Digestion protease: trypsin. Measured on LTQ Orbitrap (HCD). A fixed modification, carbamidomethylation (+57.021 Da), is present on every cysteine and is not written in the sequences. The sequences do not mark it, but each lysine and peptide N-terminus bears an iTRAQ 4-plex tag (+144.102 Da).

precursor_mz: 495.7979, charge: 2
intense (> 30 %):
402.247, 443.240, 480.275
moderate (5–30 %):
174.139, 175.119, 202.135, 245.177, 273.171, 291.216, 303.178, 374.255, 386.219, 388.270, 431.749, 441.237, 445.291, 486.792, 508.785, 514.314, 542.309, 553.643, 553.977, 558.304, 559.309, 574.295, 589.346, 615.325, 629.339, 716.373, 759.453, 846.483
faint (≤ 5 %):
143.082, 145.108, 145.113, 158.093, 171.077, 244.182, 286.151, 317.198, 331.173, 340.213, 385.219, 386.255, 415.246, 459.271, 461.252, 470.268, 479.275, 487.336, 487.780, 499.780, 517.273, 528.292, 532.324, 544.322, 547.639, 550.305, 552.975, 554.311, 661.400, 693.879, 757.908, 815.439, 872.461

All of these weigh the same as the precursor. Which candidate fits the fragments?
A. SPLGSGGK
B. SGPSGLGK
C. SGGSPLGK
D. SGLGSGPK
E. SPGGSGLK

SGLGSGPK, option D.

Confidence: 90%
Fragment matches:
  291.22 y_1
  374.26 a_3
  388.27 y_2
  402.25 b_3
  445.29 y_3
  459.27 b_4
  486.79 prec-18^2+
  514.31 y_4-18
  528.29 b_5-18
  532.32 y_4
  589.35 y_5
  759.45 y_7